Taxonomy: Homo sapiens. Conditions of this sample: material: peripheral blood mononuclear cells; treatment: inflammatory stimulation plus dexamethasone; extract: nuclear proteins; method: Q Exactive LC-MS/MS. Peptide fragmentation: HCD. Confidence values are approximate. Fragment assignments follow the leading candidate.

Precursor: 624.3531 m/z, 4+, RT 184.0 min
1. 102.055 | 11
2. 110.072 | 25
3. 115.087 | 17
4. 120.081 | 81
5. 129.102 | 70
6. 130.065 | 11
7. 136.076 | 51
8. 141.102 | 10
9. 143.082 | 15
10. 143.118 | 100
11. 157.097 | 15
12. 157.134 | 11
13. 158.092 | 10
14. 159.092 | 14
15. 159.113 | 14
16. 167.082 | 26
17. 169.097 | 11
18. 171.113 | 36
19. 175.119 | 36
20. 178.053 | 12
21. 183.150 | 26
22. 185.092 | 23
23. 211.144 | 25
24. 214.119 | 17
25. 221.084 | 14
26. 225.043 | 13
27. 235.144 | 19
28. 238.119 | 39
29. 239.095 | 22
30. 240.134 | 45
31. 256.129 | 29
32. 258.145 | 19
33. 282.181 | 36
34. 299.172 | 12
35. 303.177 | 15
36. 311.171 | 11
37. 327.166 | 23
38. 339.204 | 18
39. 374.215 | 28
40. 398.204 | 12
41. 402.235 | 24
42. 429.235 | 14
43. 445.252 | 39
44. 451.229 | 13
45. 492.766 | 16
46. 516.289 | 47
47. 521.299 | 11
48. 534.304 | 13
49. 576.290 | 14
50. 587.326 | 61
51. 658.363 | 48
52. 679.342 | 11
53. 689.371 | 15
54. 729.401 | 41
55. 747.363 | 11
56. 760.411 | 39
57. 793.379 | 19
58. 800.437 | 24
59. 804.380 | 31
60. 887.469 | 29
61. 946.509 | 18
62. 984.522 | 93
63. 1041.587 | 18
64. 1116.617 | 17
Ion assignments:
m/z 175.12: y1
m/z 303.18: y3
m/z 374.22: y4
m/z 445.25: y5
m/z 516.29: y6
m/z 587.33: y7
m/z 658.36: y8
m/z 729.40: y9
m/z 800.44: y10
m/z 887.47: y11
m/z 984.52: y12
m/z 492.77: y12²⁺
m/z 171.11: b2
m/z 258.15: b3
m/z 1116.62: b12
m/z 158.09: y1-NH3
m/z 240.13: b3-H2O
m/z 339.20: b4-H2O
m/z 143.12: a2
m/z 115.09: internal-AA-CO
m/z 141.10: internal-AP-CO
m/z 143.08: internal-AA
m/z 157.10: internal-PS-CO
m/z 167.08: internal-PS-H2O
m/z 169.10: internal-AP
m/z 183.15: internal-PL-CO
m/z 185.09: internal-PS
m/z 211.14: internal-PL
m/z 214.12: internal-NV
m/z 238.12: internal-PSA-H2O
m/z 256.13: internal-PSA
m/z 282.18: internal-LAP
m/z 311.17: internal-VPN
m/z 327.17: internal-PSAA
m/z 398.20: internal-SVPN
m/z 576.29: internal-PNVHGA
m/z 110.07: imm H
Possible sequences:
1) GLSVPNVHGALAPLAIPSAAAAAAAAGR (very strong)
Modified residues: none
Theoretical neutral mass: 2493.3816 Da
Mass error: +0.7 ppm
Intensity explained: 65%
Source protein: Polypyrimidine tract-binding protein 1 (PTBP1, P26599)
Protein's organism: Homo sapiens
Order not shown by the fragments: G1-L2, V4-A12, P13-I16, A26-G27